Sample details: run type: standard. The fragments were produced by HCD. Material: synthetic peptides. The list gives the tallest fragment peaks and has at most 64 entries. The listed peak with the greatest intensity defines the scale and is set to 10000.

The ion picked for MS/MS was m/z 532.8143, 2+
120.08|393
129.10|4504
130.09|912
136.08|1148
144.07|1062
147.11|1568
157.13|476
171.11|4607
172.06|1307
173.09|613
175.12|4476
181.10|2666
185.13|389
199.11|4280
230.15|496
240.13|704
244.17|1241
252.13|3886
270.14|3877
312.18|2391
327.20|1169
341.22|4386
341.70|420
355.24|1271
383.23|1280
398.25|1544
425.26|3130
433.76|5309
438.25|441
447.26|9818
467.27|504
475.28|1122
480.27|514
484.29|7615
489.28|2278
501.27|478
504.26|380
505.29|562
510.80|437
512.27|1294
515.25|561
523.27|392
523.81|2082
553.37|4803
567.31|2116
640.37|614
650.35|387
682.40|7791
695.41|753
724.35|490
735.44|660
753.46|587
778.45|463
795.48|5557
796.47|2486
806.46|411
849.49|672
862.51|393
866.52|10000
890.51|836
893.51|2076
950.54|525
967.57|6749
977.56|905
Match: PTALEKLHR - 99%
PTMs: none
Calculated mass: 1063.6138 Da
Measured neutral mass: 1063.614 Da
Residues whose order the peaks leave open: none
Peak assignments:
- 157.13: int(AL-CO)
- 171.11: a2
- 173.09: int(TA)
- 175.12: y1
- 181.10: b2-H2O
- 185.13: int(AL)
- 199.11: b2
- 252.13: b3-H2O
- 270.14: b3
- 312.18: y2
- 341.70: y5++
- 355.24: a4
- 383.23: b4
- 398.25: y6++
- 425.26: y3
- 433.76: y7++
- 475.28: y8-H2O++
- 484.29: y8++
- 512.27: b5
- 682.40: y5
- 735.44: b7-H2O
- 753.46: b7
- 778.45: y6-NH3
- 795.48: y6
- 849.49: y7-NH3
- 862.51: a8
- 866.52: y7
- 890.51: b8
- 950.54: y8-NH3
- 967.57: y8